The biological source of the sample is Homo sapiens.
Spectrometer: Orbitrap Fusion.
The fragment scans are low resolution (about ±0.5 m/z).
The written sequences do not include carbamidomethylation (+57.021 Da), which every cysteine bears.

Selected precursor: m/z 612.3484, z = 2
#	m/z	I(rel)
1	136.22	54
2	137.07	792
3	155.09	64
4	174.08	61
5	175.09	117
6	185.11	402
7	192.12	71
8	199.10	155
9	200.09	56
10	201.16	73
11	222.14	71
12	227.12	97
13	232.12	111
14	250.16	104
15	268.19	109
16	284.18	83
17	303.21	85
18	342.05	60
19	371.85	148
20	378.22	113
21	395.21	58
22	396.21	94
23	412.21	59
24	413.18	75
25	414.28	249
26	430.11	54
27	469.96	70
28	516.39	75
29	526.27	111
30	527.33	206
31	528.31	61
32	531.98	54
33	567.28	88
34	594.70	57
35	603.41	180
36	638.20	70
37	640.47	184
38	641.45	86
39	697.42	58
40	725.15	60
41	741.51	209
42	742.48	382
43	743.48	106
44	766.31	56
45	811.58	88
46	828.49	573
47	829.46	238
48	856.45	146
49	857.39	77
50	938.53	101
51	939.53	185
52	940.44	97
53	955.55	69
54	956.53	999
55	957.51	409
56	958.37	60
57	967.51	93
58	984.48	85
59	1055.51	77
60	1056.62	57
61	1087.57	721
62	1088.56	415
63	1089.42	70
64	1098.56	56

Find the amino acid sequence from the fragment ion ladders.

The precursor's neutral mass is 1222.682 Da, given m/z 612.3484 and charge 2+.

Series: y; read from: C-terminus; start: water plus a proton (19.018):
y? 185.11: +166.09 = a stretch that the mass alone does not identify
y? 414.28: +229.17 = a gap that may be D + N, or K/Q + T (this step gives no order)
y? 527.33: +113.05 = L/I
y? 640.47: +113.14 = L/I
y? 741.51: +101.04 = T
y? 828.49: +86.98 = S
y? 956.53: +128.04 = K/Q
y? 1087.57: +131.04 = M
From: last y ion; to: whole peptide (MH+); difference: 136.12 = a stretch that the mass alone does not identify

Series: b; read from: N-terminus; start: a proton (1.007):
b? 268.19: +267.18 = a stretch that the mass alone does not identify
b? 396.21: +128.02 = K/Q
b? 697.42: +301.21 = a gap that may be D + W (this step gives no order)

Partial sequence: {136.12}M(K/Q)STLL{229.17}{166.09}. Read L as L or I.

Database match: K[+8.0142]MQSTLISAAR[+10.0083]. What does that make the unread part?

136.12: K[+8.0142], 136.109 by calculation
229.17: SAA, 229.106 by calculation
166.09: R[+10.0083], 166.109 by calculation
The peptide's calculated mass is 1222.682 Da.

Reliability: 99%
Fragment assignments: y1 = 185.11; b2-H2O = 250.16; b2 = 268.19; b3-H2O = 378.22; b3 = 396.21; y4 = 414.28; y5 = 527.33; y5 iso1 = 528.31; b5-NH3 = 567.28; prec-H2O++ = 603.41; y6 = 640.47; y6 iso1 = 641.45; b6 = 697.42; y7 = 741.51; y8 = 828.49; y8 iso1 = 829.46; y9-H2O = 938.53; y9-NH3 = 939.53; y9-NH3 iso1 = 940.44; y9 = 956.53; y9 iso1 = 957.51; y10 = 1087.57; y10 iso1 = 1088.56